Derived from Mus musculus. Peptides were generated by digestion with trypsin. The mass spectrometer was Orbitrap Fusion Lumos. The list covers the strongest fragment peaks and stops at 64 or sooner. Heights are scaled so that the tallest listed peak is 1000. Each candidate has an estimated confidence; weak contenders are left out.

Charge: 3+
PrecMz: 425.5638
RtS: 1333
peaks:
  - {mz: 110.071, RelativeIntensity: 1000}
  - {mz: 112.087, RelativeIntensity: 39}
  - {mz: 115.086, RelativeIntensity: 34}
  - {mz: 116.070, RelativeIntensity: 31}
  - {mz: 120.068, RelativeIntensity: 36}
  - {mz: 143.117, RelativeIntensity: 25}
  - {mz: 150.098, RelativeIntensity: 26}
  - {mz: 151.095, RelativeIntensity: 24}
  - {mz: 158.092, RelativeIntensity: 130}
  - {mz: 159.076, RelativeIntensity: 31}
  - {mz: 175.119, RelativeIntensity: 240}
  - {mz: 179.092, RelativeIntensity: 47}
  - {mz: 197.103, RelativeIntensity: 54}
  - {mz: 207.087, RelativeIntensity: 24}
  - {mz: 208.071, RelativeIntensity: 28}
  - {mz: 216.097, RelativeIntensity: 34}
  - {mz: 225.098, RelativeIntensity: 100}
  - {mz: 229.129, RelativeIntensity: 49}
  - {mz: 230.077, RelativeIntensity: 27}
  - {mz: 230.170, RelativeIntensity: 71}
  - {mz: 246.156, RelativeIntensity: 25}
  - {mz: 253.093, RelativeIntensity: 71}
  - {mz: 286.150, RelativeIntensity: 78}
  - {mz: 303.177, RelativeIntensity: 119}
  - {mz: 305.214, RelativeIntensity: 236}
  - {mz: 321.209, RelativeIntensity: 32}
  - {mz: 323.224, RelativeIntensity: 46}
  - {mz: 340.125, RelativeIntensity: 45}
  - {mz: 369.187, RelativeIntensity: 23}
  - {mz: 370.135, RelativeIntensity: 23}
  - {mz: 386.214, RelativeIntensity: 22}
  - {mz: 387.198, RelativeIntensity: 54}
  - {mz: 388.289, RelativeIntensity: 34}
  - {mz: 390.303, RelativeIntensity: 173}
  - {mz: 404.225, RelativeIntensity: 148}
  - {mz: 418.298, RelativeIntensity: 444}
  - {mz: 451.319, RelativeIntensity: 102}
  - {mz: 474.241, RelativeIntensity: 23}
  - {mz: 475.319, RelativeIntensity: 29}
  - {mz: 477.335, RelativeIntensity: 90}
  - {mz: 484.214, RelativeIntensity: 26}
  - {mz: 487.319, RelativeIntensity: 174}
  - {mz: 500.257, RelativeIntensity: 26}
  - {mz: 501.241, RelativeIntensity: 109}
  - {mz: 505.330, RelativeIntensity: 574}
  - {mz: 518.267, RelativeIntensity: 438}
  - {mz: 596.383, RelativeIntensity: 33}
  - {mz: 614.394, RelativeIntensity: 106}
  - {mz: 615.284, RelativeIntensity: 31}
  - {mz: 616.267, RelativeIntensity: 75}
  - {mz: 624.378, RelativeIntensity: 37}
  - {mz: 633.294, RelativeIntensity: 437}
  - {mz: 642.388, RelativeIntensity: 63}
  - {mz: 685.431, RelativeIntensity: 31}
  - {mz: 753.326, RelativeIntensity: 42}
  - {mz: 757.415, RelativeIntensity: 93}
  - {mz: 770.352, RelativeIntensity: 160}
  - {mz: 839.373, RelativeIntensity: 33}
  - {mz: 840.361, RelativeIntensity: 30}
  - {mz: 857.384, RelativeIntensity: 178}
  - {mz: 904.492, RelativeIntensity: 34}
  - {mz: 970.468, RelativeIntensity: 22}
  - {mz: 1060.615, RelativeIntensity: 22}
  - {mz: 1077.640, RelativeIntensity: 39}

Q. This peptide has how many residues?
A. Residues: 9.

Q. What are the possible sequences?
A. (tmtpro)-LSHDNTGAR, almost certain, 99%

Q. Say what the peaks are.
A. 110.071 -> H immonium, 112.087 -> R-NH3 immonium, 158.092 -> y1-NH3, 159.076 -> internal-TG, 175.119 -> y1, 197.103 -> internal-SH-CO, 207.087 -> internal-SH-H2O, 216.097 -> internal-NT, 225.098 -> internal-SH, 229.129 -> y2-NH3, 230.077 -> internal-DN, 246.156 -> y2, 253.093 -> internal-HD, 286.150 -> y3-NH3, 303.177 -> y3, 305.214 -> whole tag, 340.125 -> internal-SHD, 386.214 -> y4-H2O, 387.198 -> y4-NH3, 390.303 -> a1, 404.225 -> y4, 418.298 -> b1, 477.335 -> a2, 487.319 -> b2-H2O, 500.257 -> y5-H2O, 501.241 -> y5-NH3, 505.330 -> b2, 518.267 -> y5, 614.394 -> a3, 615.284 -> y6-H2O, 616.267 -> y6-NH3, 624.378 -> b3-H2O, 633.294 -> y6, 642.388 -> b3, 753.326 -> y7-NH3, 757.415 -> b4, 770.352 -> y7, 839.373 -> y8-H2O, 840.361 -> y8-NH3, 857.384 -> y8

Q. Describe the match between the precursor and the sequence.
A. We calculate m/z 425.5639, so the error is -0.3 ppm.

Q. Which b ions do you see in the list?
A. b1, b2, b3 and b4.